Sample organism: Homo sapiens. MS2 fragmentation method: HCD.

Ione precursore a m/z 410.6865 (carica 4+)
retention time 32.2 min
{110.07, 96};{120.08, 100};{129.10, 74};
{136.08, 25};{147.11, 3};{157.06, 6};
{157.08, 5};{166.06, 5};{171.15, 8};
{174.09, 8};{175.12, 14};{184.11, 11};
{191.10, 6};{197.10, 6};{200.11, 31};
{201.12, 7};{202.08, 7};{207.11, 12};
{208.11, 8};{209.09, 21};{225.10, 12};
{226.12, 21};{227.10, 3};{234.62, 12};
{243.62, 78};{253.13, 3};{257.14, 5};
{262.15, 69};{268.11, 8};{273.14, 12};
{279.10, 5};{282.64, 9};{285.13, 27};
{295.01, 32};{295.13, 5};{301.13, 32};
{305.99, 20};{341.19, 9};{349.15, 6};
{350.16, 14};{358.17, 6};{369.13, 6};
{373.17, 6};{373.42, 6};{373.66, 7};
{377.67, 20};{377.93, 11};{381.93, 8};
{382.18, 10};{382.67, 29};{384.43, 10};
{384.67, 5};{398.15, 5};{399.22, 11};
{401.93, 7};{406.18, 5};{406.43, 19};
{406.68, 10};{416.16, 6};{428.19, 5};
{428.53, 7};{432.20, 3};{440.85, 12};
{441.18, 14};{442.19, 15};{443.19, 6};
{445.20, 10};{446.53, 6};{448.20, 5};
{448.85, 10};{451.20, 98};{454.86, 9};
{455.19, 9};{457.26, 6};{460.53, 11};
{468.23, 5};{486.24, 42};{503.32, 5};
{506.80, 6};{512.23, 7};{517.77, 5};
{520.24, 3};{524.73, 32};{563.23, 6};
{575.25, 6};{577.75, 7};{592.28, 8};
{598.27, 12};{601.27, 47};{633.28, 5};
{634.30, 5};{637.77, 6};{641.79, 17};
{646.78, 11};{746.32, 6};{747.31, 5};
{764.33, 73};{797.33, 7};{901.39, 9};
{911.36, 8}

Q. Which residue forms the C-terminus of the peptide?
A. R = arginine.

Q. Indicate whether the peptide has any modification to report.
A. The answer is no.

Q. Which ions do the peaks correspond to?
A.
  175.12 y1
  262.15 y2
  200.11 y3++
  486.24 y4
  243.62 y4++
  601.27 y5
  764.33 y6
  382.67 y6++
  901.39 y7
  451.20 y7++
  524.73 y8++
  350.16 y8+++
  598.27 y9++
  641.79 y10++
  428.19 y10+++
  381.93 y12++++
  358.17 b3
  445.20 b4
  592.28 b5
  520.24 b8++
  577.75 b9++
  382.18 y3-NH3
  191.10 y3-H2O++
  468.23 y4-H2O
  234.62 y4-H2O++
  746.32 y6-H2O
  373.66 y6-H2O++
  442.19 y7-H2O++
  633.28 y10-NH3++
  226.12 b2-H2O
  227.10 b2-NH3
  575.25 b5-NH3
  406.18 parent-H2O++++
  406.43 parent-NH3++++
  174.09 int. NS-CO
  197.10 int. SH-CO
  202.08 int. NS
  225.10 int. SH
  257.14 int. FH-CO
  279.10 int. YD
  285.13 int. FH
  349.15 int. NSF
  416.16 int. HYD
  432.20 int. FFH
  448.20 int. FHY
  563.23 int. FHYD
  110.07 Imm-H
  120.08 Imm-F
  136.08 Imm-Y
  406.68 parent-NH3++++ isotope
  428.53 y10+++ isotope

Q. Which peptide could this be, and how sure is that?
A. DKNSFFHYDSHSR (very high, 98%)